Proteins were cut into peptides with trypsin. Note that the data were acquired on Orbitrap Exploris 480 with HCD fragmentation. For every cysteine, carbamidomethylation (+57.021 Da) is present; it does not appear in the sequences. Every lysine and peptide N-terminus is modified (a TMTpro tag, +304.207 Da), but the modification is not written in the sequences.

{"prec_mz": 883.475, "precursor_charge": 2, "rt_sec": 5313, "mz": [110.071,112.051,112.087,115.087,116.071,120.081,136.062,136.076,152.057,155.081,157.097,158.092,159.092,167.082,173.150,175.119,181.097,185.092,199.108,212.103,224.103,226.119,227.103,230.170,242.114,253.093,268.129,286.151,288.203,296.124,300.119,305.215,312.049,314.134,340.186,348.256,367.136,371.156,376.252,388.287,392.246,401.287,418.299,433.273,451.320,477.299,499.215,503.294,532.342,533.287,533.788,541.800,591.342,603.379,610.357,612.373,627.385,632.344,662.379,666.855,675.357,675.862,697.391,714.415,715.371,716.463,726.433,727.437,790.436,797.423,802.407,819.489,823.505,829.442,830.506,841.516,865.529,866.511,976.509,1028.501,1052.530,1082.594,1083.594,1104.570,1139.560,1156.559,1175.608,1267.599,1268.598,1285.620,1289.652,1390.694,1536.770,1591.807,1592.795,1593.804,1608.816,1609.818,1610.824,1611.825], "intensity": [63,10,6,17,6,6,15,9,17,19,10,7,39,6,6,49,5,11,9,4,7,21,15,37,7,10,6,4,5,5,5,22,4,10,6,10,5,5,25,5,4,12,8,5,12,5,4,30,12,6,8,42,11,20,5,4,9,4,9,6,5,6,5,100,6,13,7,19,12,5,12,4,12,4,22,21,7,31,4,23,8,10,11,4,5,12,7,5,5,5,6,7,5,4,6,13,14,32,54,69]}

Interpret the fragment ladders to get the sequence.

With m/z 883.475 and charge 2+, the precursor has a neutral mass of 1764.935 Da.

With water plus a proton (19.018) as the starting point, the y ladder from the C-terminus reads:
y1 175.119: +156.101 = R
y2 288.203: +113.084 = L/I
y3 401.287: +113.084 = L/I
y5 627.385: +226.098 = perhaps E + P (order unknown)
y6 714.415: +87.030 = S
y7 829.442: +115.027 = D
y8 976.509: +147.067 = F
y9 1104.570: +128.061 = Q
y10 1175.608: +71.038 = A
y11 1289.652: +114.044 = N
y12 1390.694: +101.042 = T
Interval from the last y ion to the full peptide (MH+): 375.25 = A with the terminal +304.21

b series | from N-terminus | start H+ (1.007):
b1 376.252: +375.245 = A with the terminal +304.21
b2 477.299: +101.047 = T
b3 591.342: +114.043 = N
b4 662.379: +71.037 = A
b5 790.436: +128.057 = Q
b7 1052.530: +262.094 = perhaps D + F, or M + M (order unknown)
b8 1139.560: +87.030 = S

So far the sequence reads ATNAQFDS[gap 226.098]LLR, with masses in place of the unread parts. Each L may be isoleucine.

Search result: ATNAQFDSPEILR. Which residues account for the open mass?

226.098 = PE (calculated 226.095)
Total: 1764.933 Da calculated, 1764.935 Da from the precursor.

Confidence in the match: 0.99
Marked peaks: imm R-17 = 112.087 | imm F = 120.081 | y1-17 = 158.092 | y1 = 175.119 | y2 = 288.203 | int(SPE-18) = 296.124 | int(DSP) = 300.119 | whole tag = 305.215 | int(SPE) = 314.134 | int(PEI) = 340.186 | a1 = 348.256 | b1 = 376.252 | y3 = 401.287 | b2 = 477.299 | b3 = 591.342 | y5-17 = 610.357 | y5 = 627.385 | b4 = 662.379 | y6-17 = 697.391 | y6 = 714.415 | b5 = 790.436 | y7 = 829.442 | y8 = 976.509 | b7 = 1052.530 | y9 = 1104.570 | b8 = 1139.560 | y10 = 1175.608 | y11 = 1289.652 | y12 = 1390.694
Likely co-fragmented peptide: LNALNHDPTSPQWGPGPSGEQPMEGSHQGAPESPDSLQR (5+, m/z 882.82): y4 = 503.294 | b2 = 532.342 | b3 = 603.379 | y6 = 715.371 | b4 = 716.463 | y7 = 802.407 | b5 = 830.506 | y9 = 1028.501 | b7 = 1082.594 | y11 = 1156.559